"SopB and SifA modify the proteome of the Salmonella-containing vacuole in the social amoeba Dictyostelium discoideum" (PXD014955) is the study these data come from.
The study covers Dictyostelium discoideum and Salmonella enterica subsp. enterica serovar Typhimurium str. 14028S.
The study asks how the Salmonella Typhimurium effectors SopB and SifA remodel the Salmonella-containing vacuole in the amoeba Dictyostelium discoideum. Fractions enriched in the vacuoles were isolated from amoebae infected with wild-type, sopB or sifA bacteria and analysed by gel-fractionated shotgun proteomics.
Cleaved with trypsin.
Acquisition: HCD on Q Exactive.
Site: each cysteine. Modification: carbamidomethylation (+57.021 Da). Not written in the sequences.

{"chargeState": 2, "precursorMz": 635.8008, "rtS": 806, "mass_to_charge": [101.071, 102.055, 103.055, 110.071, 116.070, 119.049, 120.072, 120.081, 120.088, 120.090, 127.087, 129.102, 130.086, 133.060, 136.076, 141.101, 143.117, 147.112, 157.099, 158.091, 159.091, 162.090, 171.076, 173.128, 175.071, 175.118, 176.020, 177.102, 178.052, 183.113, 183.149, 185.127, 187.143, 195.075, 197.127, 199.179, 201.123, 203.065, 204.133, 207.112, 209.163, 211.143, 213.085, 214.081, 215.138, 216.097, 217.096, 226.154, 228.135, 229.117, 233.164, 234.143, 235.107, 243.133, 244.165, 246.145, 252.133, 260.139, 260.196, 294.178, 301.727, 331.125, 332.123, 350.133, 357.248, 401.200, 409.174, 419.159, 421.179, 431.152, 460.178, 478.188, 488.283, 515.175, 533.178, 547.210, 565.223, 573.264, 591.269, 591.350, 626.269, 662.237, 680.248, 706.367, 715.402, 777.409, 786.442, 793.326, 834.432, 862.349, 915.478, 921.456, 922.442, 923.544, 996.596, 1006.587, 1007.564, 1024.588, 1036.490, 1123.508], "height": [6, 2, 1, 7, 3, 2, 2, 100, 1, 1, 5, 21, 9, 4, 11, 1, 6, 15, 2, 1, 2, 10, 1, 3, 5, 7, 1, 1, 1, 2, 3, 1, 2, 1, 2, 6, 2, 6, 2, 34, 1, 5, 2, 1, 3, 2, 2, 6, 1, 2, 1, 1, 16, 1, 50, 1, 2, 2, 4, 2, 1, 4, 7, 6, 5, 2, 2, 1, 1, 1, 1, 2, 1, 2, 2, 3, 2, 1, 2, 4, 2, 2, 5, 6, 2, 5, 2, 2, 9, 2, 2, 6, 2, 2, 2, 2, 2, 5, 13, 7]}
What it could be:
1. FSDSGADSFIPK, probability 0.99
Formula: C57H83N13O20; Calculated mass: 1269.5877 Da; Error: -0.5 ppm; Intensity explained: 66%; Bond coverage: 9 of 11; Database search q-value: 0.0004; Precursor neutral mass: 1269.587 Da
What each peak is:
m/z 120.081: Imm-F
m/z 129.102: y1-H2O
m/z 130.086: y1-NH3
m/z 147.112: y1
m/z 175.071: internal SD-CO
m/z 183.149: internal IP-CO
m/z 203.065: internal SD
m/z 207.112: a2
m/z 211.143: internal IP
m/z 216.097: internal SGA
m/z 217.096: b2-H2O
m/z 226.154: y2-H2O
m/z 235.107: b2
m/z 244.165: y2
m/z 331.125: internal DSGA
m/z 332.123: b3-H2O
m/z 350.133: b3
m/z 357.248: y3
m/z 419.159: b4-H2O
m/z 547.210: b6-H2O
m/z 565.223: b6
m/z 591.350: y5
m/z 662.237: b7-H2O
m/z 680.248: b7
m/z 706.367: y6
m/z 777.409: y7
m/z 834.432: y8
m/z 921.456: y9
m/z 1036.490: y10